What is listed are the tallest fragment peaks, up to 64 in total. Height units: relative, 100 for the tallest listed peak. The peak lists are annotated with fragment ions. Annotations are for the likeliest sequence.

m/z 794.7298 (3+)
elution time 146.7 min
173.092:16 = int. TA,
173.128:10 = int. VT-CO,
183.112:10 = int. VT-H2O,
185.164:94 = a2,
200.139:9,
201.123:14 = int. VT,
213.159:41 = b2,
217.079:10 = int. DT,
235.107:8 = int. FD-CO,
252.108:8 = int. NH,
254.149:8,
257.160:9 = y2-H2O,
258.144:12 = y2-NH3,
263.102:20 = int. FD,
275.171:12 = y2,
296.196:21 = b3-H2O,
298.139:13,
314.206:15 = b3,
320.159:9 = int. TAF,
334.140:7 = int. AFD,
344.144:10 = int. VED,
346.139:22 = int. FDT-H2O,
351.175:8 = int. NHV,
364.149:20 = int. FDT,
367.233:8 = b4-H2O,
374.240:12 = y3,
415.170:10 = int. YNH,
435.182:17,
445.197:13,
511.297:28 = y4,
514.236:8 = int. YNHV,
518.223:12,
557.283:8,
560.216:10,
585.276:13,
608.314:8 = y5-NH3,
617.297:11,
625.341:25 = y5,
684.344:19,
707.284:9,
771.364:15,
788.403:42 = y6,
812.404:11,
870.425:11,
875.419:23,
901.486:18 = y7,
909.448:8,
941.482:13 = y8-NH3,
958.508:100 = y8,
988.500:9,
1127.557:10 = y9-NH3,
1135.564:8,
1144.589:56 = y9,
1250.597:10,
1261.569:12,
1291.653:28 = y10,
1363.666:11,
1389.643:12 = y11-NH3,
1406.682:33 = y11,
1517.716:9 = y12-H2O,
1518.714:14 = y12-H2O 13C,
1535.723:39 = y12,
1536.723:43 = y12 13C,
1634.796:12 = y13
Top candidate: LVTAFDTVEDFWGLYNHVQK
Assignment confidence: high
Chemical formula: C112H160N26O32 | Calculated monoisotopic mass: 2381.1692 Da | Precursor error: -0.7 ppm | Share of listed intensity explained: 78% | Backbone bonds with an ion: 14 of 19 | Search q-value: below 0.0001 | Protein's organism: Mytilus edulis | Observed mass: 2381.168 Da | Residues the ladder does not order: L1-V2, A4-T7, Q19-K20

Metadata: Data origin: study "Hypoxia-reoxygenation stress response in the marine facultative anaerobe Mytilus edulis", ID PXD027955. The sample under study is from Mytilus edulis. Sample details: material: digestive gland mitochondria; extract: phosphoprotein enrichment; treatment: normoxic control. The sample was digested using trypsin. Analysis was carried out on Q Exactive.